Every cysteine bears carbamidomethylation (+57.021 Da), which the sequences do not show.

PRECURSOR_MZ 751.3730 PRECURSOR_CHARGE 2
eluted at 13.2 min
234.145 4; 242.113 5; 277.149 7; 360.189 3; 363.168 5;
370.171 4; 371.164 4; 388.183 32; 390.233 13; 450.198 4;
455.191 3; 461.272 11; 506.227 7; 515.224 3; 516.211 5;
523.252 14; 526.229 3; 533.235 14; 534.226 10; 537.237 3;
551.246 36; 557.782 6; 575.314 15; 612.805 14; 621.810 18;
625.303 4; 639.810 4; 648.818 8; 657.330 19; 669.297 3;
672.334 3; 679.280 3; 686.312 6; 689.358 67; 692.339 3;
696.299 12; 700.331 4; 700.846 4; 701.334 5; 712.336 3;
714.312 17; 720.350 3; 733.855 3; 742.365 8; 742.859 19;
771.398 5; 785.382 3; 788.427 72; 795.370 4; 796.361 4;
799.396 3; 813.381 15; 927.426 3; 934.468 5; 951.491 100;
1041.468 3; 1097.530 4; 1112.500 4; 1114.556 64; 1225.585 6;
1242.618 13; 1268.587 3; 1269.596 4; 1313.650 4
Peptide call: TSAQYYVNNAGVSK
Confidence: near certain, 99%
Elemental formula: C65H100N18O23
Precursor error: +7.0 ppm
Explained intensity: 92%
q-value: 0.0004
Precursor neutral mass: 1500.731 Da
Order taken from the database: G11-V12, S13-K14
Peak identities: 234.145 y2 +SK | 390.233 y4 +GV | 461.272 y5 +A | 575.314 y6 +N | 689.358 y7 +N | 788.427 y8 +V | 951.491 y9 +Y | 1114.556 y10 +Y | 557.782 y10^2 | 1242.618 y11 +Q | 621.810 y11^2 | 1313.650 y12 +A | 657.330 y12^2 | 700.846 y13^2 +S | 388.183 b4 | 551.246 b5 +Y | 714.312 b6 +Y | 813.381 b7 +V | 927.426 b8 +N | 1041.468 b9 +N | 1112.500 b10 +A | 1268.587 b12 +GV | 672.334 y7-NH3 | 771.398 y8-NH3 | 934.468 y9-NH3 | 1097.530 y10-NH3 | 1225.585 y11-NH3 | 612.805 y11-H2O^2 | 648.818 y12-NH3^2 | 692.339 y13-NH3^2 | 242.113 b3-H2O | 370.171 b4-H2O | 533.235 b5-H2O | 534.226 b5-NH3 | 696.299 b6-H2O | 795.370 b7-H2O | 796.361 b7-NH3 | 360.189 a4 | 523.252 a5 | 686.312 a6 | 785.382 a7 | 742.365 precursor-H2O^2 | 742.859 precursor-NH3^2 | 363.168 internal AQY | 450.198 internal SAQY | 455.191 internal QYY | 526.229 internal AQYY | 1269.596 b12 M+1

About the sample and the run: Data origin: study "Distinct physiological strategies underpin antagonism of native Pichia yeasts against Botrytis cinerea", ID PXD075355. Species listed for the study: Pichia kudriavzevii and Pichia kluyveri. Sample conditions: material: cells from culture; treatment: mono-culture. Proteolytic enzyme: trypsin. Instrument for these spectra: timsTOF Pro.